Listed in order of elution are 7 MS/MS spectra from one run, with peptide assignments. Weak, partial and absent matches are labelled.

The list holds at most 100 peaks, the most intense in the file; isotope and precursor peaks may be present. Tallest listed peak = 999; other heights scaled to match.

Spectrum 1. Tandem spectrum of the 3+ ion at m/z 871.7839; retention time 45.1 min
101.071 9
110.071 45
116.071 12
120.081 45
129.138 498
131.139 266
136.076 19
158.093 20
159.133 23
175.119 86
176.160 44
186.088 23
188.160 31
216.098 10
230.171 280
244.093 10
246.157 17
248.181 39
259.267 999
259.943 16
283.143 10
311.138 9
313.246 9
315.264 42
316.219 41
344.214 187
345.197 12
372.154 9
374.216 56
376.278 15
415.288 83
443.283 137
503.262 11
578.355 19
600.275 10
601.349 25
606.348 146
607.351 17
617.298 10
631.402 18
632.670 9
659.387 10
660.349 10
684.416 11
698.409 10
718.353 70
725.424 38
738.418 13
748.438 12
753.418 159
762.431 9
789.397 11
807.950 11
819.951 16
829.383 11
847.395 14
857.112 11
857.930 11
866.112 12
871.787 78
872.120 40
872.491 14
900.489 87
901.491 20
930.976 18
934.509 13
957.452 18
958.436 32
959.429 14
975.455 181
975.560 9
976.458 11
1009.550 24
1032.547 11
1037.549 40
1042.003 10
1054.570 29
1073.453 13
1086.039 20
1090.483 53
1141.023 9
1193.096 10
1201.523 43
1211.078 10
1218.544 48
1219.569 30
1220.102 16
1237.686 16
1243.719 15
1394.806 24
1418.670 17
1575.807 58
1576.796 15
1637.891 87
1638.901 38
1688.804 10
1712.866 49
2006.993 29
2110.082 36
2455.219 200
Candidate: [TMT6plex]-NVYFFHK[TMT6plex]QDQETNEQAR at M+1 - 99%
PTMs: a TMT 6/10/11-plex tag on the N-terminus and a TMT 6/10/11-plex tag on K7
Bond coverage: 16 of 16
Organism: Bacillus subtilis
Annotated peaks: Q immonium at 101.071, H immonium at 110.071, F immonium at 120.081, tag reporter at 129.138, tag reporter at 131.139, Y immonium at 136.076, y1-NH3 at 158.093, y1 at 175.119, int(TN) at 216.098, intact tag at 230.171, int(QD) at 244.093, y2 at 246.157, a1 at 316.219, b1 at 344.214, int(QDQ) at 372.154, y3 at 374.216, a2 at 415.288, b2 at 443.283, y4 at 503.262, a3 at 578.355, y5-NH3 at 600.275, b3 at 606.348, b3 13C at 607.351, y5 at 617.298, y6 at 718.353, a4 at 725.424, int(HK[TMT6plex]QD) at 738.418, b4 at 753.418, y7-H2O at 829.383, y7 at 847.395, a5 at 872.491, b5 at 900.489, b5 13C at 901.491, y8-H2O at 957.452, y8-NH3 at 958.436, y8 at 975.455, y8 13C at 976.458, a6 at 1009.550, b6 at 1037.549, y9-NH3 at 1073.453, y9 at 1090.483, y10-NH3 at 1201.523, y10 at 1218.544, b7 at 1394.806, y11 at 1575.807, b9 at 1637.891, b9 13C at 1638.901, y12 at 1712.866, y14 at 2006.993, b13 at 2110.082

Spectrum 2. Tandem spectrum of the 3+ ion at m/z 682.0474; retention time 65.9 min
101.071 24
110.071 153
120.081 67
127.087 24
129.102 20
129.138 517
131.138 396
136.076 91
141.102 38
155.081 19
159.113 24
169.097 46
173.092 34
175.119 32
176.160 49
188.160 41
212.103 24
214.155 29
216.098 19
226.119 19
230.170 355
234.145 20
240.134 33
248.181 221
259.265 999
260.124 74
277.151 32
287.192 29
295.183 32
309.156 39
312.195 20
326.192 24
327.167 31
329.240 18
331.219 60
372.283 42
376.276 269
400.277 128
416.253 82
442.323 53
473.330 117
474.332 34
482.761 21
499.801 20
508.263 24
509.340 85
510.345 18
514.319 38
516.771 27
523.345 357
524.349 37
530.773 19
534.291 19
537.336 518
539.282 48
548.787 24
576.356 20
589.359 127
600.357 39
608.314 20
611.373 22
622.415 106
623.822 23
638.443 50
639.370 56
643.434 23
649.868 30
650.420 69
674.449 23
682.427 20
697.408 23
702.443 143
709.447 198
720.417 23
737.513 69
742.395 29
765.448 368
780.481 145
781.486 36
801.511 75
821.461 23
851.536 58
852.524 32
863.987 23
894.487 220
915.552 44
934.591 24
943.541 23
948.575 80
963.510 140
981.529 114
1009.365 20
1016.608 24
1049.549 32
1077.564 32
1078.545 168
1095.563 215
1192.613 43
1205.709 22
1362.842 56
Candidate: [TMT6plex]-GLHIDESNPAASVFK[TMT6plex] at M+1 - 99%
PTMs: a TMT 6/10/11-plex tag on the N-terminus and a TMT 6/10/11-plex tag on K15
Bond coverage: 14 of 14
Organism: Bacillus subtilis
Annotated peaks: H immonium at 110.071, F immonium at 120.081, tag reporter at 129.138, tag reporter at 131.138, int(PA-CO) at 141.102, int(PA) at 169.097, int(NP) at 212.103, intact tag at 230.170, int(PAA) at 240.134, b1 at 287.192, int(PAAS) at 327.167, a2 at 372.283, y1 at 376.276, b2 at 400.277, a3 at 509.340, a3 13C at 510.345, y2 at 523.345, y2 13C at 524.349, b3 at 537.336, b8-H2O 2+ at 539.282, y3 at 622.415, b10-NH3 2+ at 623.822, b4 at 650.420, y4 at 709.447, b5 at 765.448, y5 at 780.481, y5 13C at 781.486, b6 at 894.487, y7 at 948.575, b7-H2O at 963.510, b7 at 981.529, b8-H2O at 1077.564, b8-NH3 at 1078.545, b8 at 1095.563, b9 at 1192.613

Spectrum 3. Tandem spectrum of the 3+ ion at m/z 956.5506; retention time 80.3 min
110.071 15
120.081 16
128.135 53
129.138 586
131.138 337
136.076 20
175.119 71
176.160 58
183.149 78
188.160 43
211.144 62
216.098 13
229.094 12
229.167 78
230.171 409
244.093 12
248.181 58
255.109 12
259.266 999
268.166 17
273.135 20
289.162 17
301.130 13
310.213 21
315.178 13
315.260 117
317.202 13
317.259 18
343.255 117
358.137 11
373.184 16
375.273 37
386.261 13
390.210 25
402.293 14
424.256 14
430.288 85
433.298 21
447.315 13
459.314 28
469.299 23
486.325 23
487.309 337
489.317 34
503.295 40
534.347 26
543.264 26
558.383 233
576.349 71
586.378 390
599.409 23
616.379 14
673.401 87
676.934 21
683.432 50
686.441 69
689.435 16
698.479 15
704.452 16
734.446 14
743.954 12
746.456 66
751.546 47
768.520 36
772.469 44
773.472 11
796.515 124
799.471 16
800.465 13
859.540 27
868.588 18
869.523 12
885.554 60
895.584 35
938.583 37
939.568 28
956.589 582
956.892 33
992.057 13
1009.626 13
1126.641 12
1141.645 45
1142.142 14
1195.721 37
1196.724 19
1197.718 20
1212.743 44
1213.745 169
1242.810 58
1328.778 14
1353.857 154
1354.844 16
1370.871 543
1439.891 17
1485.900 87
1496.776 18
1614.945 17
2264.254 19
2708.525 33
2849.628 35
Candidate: [TMT6plex]-ISGVPIVNN[Deamidated]EEDQK[TMT6plex]LVGIITNR - 60%; else [TMT6plex]-ISGVPIVNNEEDQK[TMT6plex]LVGIITNR at M+1 - 35%
Organism: Bacillus subtilis
Annotated peaks, assuming the first: tag reporter at 128.135, tag reporter at 129.138, tag reporter at 131.138, y1 at 175.119, int(PI-CO) at 183.149, int(PI) at 211.144, int(TN) at 216.098, intact tag at 230.171, int(DQ) at 244.093, y2 at 289.162, int(VPI) at 310.213, a1 at 315.260, b1 at 343.255, y3-NH3 at 373.184, y3 at 390.210, a2 at 402.293, int(PIVN) at 424.256, b2 at 430.288, a3 at 459.314, b3-H2O at 469.299, int(QK[TMT6plex]) at 486.325, b3 at 487.309, y4 at 503.295, a4 at 558.383, b4 at 586.378, int(QK[TMT6plex]L) at 599.409, y5 at 616.379, y6 at 673.401, y10-H2O 2+ at 676.934, b5 at 683.432, int(QK[TMT6plex]LV) at 698.479, y11-H2O 2+ at 734.446, a6 at 768.520, y7 at 772.469, y7 13C at 773.472, b6 at 796.515, y8 at 885.554, b7 at 895.584, b8 at 1009.626, b17 2+ at 1126.641, y18 2+ at 1141.645, y18 2+ 13C at 1142.142, y9 at 1242.810, y10-NH3 at 1353.857, y10 at 1370.871, y11 at 1485.900, y12 at 1614.945, y18-H2O at 2264.254

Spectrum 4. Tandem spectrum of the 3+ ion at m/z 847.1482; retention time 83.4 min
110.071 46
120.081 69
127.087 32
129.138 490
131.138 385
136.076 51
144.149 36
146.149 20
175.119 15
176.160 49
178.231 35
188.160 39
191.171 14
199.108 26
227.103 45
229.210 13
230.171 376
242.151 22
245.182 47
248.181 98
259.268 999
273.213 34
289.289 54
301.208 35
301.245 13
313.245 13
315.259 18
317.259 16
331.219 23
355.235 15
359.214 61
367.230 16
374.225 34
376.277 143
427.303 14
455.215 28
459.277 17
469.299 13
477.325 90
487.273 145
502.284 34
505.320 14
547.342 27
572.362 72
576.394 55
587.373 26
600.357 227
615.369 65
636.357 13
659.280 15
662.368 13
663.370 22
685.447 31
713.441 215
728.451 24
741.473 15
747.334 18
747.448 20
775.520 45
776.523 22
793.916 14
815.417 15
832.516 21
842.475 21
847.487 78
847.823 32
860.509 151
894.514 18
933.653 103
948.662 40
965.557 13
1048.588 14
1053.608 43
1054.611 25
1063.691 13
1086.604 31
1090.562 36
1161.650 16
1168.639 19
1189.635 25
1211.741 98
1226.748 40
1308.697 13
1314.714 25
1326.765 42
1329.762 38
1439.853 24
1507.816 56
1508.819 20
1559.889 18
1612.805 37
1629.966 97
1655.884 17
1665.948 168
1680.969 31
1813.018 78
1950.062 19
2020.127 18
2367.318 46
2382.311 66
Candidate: [TMT6plex]-EEQIILFESGIPGFLEEK[TMT6plex] at M+3 - 35%
Annotated peaks: F immonium at 120.081, tag reporter at 129.138, tag reporter at 131.138, intact tag at 230.171, a1 at 331.219, b1 at 359.214, y4 2+ at 374.225, y1 at 376.277, y2 at 505.320, y4 at 747.448, b5 at 842.475, y5 at 894.514, y7 at 1048.588, y8 at 1161.650

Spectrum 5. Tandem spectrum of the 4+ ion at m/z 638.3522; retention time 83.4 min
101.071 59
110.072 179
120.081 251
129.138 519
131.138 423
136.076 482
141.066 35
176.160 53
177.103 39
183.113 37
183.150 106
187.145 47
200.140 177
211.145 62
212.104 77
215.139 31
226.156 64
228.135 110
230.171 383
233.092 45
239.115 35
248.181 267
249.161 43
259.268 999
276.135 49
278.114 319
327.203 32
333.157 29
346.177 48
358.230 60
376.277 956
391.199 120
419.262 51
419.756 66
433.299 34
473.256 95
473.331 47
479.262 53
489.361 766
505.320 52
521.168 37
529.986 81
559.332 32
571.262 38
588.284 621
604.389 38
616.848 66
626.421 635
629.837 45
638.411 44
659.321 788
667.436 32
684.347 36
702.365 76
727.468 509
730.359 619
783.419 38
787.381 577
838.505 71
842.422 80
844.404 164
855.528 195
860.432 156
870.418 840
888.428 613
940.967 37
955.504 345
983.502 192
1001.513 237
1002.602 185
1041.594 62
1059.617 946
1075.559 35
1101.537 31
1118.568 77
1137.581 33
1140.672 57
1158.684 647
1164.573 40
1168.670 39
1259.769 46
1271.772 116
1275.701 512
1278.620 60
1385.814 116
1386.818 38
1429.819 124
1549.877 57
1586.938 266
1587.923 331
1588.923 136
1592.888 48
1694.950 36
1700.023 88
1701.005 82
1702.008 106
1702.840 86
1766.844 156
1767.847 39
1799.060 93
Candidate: [TMT6plex]-QDDAAGTLYNIVGFQTHLK[TMT6plex] at M+1 - 99%
PTMs: a TMT 6/10/11-plex tag on the N-terminus and a TMT 6/10/11-plex tag on K19
Bond coverage: 18 of 18
Organism: Bacillus subtilis
Annotated peaks: Q immonium at 101.071, H immonium at 110.072, F immonium at 120.081, tag reporter at 129.138, tag reporter at 131.138, Y immonium at 136.076, int(TL-CO) at 187.145, int(NI-CO) at 200.140, int(TL) at 215.139, int(NI) at 228.135, intact tag at 230.171, int(TH) at 239.115, int(FQ) at 276.135, int(YN) at 278.114, int(NIV) at 327.203, int(GFQ) at 333.157, b1 at 358.230, y1 at 376.277, int(LYN) at 391.199, y5-H2O 2+ at 419.262, y5-NH3 2+ at 419.756, b2 at 473.256, y2 at 489.361, b3-NH3 at 571.262, b3 at 588.284, y3 at 626.421, b4 at 659.321, a5 at 702.365, y4 at 727.468, b5 at 730.359, b6 at 787.381, y5-NH3 at 838.505, y5 at 855.528, a7 at 860.432, b7-H2O at 870.418, b7 at 888.428, b8-H2O at 983.502, b8 at 1001.513, y6 at 1002.602, y7 at 1059.617, y8-H2O at 1140.672, y8 at 1158.684, b9 at 1164.573, y9 at 1271.772, b10 at 1278.620, y10 at 1385.814, y10 13C at 1386.818

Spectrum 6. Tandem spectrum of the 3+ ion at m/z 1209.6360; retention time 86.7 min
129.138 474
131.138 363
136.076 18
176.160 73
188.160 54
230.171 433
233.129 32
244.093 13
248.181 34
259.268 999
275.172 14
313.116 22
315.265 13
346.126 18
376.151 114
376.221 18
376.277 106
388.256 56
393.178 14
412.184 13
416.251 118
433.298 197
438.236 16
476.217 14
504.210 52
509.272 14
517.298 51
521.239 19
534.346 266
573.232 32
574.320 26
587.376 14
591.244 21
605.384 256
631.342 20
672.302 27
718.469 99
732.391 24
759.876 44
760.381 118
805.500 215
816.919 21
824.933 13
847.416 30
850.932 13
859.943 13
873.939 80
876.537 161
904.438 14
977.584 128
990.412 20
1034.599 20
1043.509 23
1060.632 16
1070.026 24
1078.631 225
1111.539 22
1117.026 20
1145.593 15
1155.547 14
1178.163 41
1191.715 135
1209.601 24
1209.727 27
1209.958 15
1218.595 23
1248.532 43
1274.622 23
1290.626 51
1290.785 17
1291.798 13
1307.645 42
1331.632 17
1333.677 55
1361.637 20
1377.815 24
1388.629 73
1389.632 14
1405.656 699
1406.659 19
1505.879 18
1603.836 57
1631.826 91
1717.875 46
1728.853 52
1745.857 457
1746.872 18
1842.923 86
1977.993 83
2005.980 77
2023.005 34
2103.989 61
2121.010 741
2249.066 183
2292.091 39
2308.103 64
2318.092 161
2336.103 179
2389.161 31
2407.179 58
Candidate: [TMT6plex]-WTGGESGRTEDILNPYDQSVITTASLATGK[TMT6plex] at M+1 - 99%
PTMs: a TMT 6/10/11-plex tag on the N-terminus and a TMT 6/10/11-plex tag on K30
Bond coverage: 27 of 29
Organism: Bacillus subtilis
Annotated peaks: tag reporter at 129.138, tag reporter at 131.138, Y immonium at 136.076, intact tag at 230.171, int(DQ) at 244.093, int(TED) at 346.126, int(PYD) at 376.151, y1 at 376.277, a1 at 388.256, b1 at 416.251, y2 at 433.298, int(PYDQ) at 504.210, b2 at 517.298, y3 at 534.346, b3 at 574.320, y4-H2O at 587.376, int(PYDQS) at 591.244, y4 at 605.384, b4 at 631.342, y5 at 718.469, a5 at 732.391, b12 2+ at 759.876, b5 at 760.381, y6 at 805.500, b6 at 847.416, y7 at 876.537, b7 at 904.438, y8 at 977.584, b8-NH3 at 1043.509, y9 at 1078.631, y10 at 1191.715, b21 2+ at 1274.622, b10 at 1290.626, y11 at 1290.785, y11 13C at 1291.798, y12 at 1377.815, b11-NH3 at 1388.629, b11-NH3 13C at 1389.632, b11 at 1405.656, b11 13C at 1406.659, y13 at 1505.879, a13 at 1603.836, b13 at 1631.826, a14 at 1717.875, b14-NH3 at 1728.853, b14 at 1745.857, b14 13C at 1746.872, b15 at 1842.923, a16 at 1977.993, b16 at 2005.980, b17-NH3 at 2103.989, b17 at 2121.010, b18 at 2249.066, a19 at 2308.103, b19-H2O at 2318.092, b19 at 2336.103

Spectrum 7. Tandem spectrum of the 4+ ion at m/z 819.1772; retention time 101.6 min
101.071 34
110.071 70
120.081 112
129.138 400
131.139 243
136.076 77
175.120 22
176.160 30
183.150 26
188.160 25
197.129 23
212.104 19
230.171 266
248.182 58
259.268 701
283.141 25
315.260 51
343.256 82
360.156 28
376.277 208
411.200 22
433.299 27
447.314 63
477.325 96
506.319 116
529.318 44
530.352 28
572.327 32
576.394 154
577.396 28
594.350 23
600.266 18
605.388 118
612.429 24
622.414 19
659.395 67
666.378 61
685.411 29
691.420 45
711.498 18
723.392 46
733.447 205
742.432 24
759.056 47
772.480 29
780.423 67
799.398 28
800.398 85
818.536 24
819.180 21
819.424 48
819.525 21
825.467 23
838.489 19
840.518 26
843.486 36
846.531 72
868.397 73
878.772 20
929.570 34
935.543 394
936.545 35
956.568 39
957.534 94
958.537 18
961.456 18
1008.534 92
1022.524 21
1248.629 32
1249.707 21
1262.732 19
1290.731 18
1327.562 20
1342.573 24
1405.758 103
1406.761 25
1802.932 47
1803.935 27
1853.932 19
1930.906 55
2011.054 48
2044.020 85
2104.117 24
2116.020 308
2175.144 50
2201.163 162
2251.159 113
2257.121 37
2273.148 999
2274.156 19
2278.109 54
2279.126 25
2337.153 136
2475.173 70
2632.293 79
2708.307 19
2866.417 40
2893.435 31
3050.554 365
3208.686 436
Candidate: unassigned

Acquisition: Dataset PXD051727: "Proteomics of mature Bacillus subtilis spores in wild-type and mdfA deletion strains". Derived from Bacillus subtilis PY79. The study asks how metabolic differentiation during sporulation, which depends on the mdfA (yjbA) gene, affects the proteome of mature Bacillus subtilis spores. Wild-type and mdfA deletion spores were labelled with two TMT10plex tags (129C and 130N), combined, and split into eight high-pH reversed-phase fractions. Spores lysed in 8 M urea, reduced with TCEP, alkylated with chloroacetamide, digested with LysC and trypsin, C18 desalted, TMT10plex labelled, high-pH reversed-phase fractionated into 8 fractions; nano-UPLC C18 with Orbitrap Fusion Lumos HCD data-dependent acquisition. Conditions of this sample: strain: PY79; material: mature spores; extract: high pH reversed-phase peptide fraction; fraction: 5. The proteins were cleaved with trypsin.